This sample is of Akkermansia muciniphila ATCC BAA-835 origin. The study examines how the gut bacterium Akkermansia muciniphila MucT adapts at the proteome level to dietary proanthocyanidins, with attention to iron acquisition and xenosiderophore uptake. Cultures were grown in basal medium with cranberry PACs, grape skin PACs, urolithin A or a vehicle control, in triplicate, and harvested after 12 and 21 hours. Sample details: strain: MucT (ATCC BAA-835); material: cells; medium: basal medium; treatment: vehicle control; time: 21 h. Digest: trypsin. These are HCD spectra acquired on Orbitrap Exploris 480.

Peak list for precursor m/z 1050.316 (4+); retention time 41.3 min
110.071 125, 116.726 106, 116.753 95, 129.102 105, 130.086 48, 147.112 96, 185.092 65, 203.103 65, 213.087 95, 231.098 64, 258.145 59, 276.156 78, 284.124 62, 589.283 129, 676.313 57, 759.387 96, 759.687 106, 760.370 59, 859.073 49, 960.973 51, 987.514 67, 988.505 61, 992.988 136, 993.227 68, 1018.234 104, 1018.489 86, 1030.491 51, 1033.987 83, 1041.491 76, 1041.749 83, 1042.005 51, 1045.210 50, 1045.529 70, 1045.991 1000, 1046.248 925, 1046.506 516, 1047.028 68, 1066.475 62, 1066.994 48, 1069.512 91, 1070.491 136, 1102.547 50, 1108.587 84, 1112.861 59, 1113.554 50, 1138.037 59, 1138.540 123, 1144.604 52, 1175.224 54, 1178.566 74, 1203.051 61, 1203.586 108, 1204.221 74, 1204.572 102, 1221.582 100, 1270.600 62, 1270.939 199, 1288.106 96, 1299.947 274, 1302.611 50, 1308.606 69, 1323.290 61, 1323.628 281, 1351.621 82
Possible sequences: {"AVENINKIIAPEISGHDATLQPAIDKIMIDLDGTPNKSR": 0.60}
Observed mass: 4197.235 Da
Labelled peaks: 110.071: immonium H | 987.514: y9 | 1102.547: y10